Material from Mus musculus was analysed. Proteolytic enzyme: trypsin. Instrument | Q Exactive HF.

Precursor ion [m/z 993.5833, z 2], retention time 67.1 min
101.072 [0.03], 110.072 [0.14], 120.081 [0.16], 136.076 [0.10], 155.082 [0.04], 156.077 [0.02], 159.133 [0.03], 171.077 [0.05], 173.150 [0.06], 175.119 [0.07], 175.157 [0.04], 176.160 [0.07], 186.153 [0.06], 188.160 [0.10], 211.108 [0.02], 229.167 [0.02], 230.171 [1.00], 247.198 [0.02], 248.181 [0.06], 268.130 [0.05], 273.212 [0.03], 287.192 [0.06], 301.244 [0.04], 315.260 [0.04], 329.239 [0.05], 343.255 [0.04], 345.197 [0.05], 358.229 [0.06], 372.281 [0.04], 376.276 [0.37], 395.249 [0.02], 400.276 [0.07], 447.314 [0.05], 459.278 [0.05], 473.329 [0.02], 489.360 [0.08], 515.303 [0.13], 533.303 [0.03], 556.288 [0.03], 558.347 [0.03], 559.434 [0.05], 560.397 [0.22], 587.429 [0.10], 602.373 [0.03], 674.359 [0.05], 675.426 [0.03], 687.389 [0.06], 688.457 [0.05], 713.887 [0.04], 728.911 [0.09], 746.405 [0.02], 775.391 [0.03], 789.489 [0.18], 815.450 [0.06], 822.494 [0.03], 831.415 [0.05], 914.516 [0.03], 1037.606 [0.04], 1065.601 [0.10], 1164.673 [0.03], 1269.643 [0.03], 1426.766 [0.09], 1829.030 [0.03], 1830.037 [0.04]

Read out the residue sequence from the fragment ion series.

With m/z 993.5833 and charge 2+, the precursor has a neutral mass of 1985.152 Da.

y ladder as read from the C-terminus, with water plus a proton (19.018) as the base:
y1 376.276: +357.258 = K(+229.16)
y2 489.360: +113.084 = L/I
y3 560.397: +71.037 = A
y4 675.426: +115.029 = D
y5 822.494: +147.068 = F
Between the last y ion and the whole peptide (MH+): 1163.67 = an unread stretch

b fragments, read from the N-terminus, starting with one proton (1.007):
b1 587.429: +586.422 = K(+229.16) with the terminal +229.16
b3 789.489: +202.060 = a gap consistent with A + M, or D + S
b5 1065.601: +276.112 = a gap consistent with E + F
b6 1164.673: +99.072 = V
b8 1426.766: +262.093 = a gap consistent with D + F, or M + M
MH+ - H2O - last b ion: 541.38 = an unread stretch

Result: [TMT6plex]-K[TMT6plex][gap 202.060][gap 276.112]VFDALK[TMT6plex], incomplete where a mass is shown. Leu and Ile weigh the same, so both are written L.

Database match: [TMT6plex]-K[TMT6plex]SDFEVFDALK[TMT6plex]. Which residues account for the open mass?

202.060 Da is SD, whose residues add up to 202.059.
276.112 Da is FE, whose residues add up to 276.111.
The peptide's calculated mass is 1985.144 Da.

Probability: 0.99
Interpreted peaks: cleaved tag at 230.171, y1 at 376.276, y3 at 560.397, b3 at 789.489, F immonium at 120.081, b5 at 1065.601, b1 at 587.429, b8 at 1426.766, y2 at 489.360, a1 at 559.434, b8^2 at 713.887, a5 at 1037.606, y4 at 675.426, b5^2 at 533.303, b6 at 1164.673, y5 at 822.494